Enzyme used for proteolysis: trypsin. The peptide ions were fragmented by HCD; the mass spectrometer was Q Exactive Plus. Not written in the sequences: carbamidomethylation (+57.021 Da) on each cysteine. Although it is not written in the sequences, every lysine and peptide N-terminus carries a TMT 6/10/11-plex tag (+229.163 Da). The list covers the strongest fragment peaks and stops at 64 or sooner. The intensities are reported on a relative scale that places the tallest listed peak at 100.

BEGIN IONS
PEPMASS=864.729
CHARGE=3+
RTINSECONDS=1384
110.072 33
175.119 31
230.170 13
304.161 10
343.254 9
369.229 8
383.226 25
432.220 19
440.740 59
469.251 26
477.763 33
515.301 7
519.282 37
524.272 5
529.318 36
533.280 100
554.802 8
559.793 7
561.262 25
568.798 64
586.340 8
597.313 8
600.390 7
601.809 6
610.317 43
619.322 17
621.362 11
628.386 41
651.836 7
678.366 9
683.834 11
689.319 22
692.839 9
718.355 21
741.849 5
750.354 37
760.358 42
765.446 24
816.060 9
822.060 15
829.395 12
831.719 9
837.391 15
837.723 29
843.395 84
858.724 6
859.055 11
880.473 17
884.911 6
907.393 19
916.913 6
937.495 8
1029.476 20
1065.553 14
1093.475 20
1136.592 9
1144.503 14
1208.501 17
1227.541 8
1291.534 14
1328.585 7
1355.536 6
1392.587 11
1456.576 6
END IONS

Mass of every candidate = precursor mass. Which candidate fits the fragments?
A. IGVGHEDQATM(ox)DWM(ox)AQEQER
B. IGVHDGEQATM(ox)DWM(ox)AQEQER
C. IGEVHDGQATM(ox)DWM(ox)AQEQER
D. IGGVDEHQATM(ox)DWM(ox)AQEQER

C

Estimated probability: 0.99
Peak labels:
  175.119 y1
  304.161 y2
  432.220 y3
  561.262 y4
  689.319 y5
  760.358 y6
  907.393 y7
  1093.475 y8
  1208.501 y9
  1355.536 y10
  1456.576 y11
  343.254 b1
  529.318 b3
  628.386 b4
  765.446 b5
  383.226 b5++
  880.473 b6
  440.740 b6++
  937.495 b7
  469.251 b7++
  1065.553 b8
  533.280 b8++
  1136.592 b9
  568.798 b9++
  619.322 b10++
  692.839 b11++
  750.354 b12++
  843.395 b13++
  916.913 b14++
  1029.476 y8-CH4SO
  1144.503 y9-CH4SO
  1291.534 y10-CH4SO
  1392.587 y11-CH4SO
  524.272 b8-H2O++
  559.793 b9-H2O++
  610.317 b10-H2O++
  683.834 b11-H2O++
  600.390 a4
  858.724 prec-H2O+++
  859.055 prec-NH3+++
  110.072 imm(H)
  230.170 intact tag